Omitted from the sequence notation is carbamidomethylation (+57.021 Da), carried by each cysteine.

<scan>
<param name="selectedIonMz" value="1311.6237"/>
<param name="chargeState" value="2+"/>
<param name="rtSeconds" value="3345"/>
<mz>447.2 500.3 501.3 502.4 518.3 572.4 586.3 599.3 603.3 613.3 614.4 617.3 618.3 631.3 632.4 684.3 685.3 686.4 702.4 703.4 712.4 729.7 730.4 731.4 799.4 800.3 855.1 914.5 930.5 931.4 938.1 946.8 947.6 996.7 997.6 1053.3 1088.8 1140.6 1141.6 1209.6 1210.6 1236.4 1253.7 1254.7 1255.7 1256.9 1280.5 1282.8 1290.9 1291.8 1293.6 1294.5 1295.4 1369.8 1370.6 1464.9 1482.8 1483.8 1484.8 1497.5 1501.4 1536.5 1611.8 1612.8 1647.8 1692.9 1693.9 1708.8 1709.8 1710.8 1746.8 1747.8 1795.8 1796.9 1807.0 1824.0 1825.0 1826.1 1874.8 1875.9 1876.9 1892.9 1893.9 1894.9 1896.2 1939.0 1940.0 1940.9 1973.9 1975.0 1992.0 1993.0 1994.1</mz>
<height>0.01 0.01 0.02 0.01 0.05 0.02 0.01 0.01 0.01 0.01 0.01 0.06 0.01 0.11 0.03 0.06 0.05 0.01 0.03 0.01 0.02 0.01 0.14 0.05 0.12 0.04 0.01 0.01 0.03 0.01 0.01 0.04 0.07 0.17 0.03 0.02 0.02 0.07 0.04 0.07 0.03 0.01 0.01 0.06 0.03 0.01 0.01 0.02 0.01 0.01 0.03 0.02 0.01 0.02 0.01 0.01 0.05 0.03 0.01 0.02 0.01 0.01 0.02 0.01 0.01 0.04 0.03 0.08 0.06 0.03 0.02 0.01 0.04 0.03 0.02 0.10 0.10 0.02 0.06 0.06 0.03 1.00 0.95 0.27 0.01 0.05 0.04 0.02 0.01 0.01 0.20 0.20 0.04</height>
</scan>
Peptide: GFELAIVPSPNQDNPLMDGYTTDK
Estimated confidence: secure, 99%
PTMs: none | Calculated mass: 2621.2319 Da | Explained intensity: 76% | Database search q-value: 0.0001 | Observed mass: 2621.233 Da
Peak annotations: 518.3 -> b5 | 631.3 -> b6 | 632.4 -> b6+i | 684.3 -> y6 | 702.4 -> a7 | 730.4 -> b7 | 731.4 -> b7+i | 799.4 -> y7 | 800.3 -> y7+i | 930.5 -> y8 | 931.4 -> y8+i | 996.7 -> y18^2 | 1140.6 -> y10 | 1141.6 -> y10+i | 1209.6 -> y22^2 | 1254.7 -> y11 | 1255.7 -> y11+i | 1482.8 -> b14 | 1483.8 -> b14+i | 1611.8 -> y14 | 1612.8 -> y14+i | 1692.9 -> b16 | 1693.9 -> b16+i | 1708.8 -> y15 | 1709.8 -> y15+i | 1795.8 -> y16 | 1796.9 -> y16+i | 1824.0 -> b17 | 1825.0 -> b17+i | 1874.8 -> y17-H2O | 1892.9 -> y17 | 1893.9 -> y17+i | 1939.0 -> b18 | 1940.0 -> b18+i | 1992.0 -> y18 | 1993.0 -> y18+i

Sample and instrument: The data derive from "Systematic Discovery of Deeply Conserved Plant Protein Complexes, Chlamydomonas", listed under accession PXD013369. Sample origin: Chlamydomonas reinhardtii. The sample: run type: fraction series; material: whole cells; fraction: 50. Proteins were digested with trypsin. Tandem mass spectra were obtained by CID. Fragment masses are of low resolution, good to about 0.5 m/z.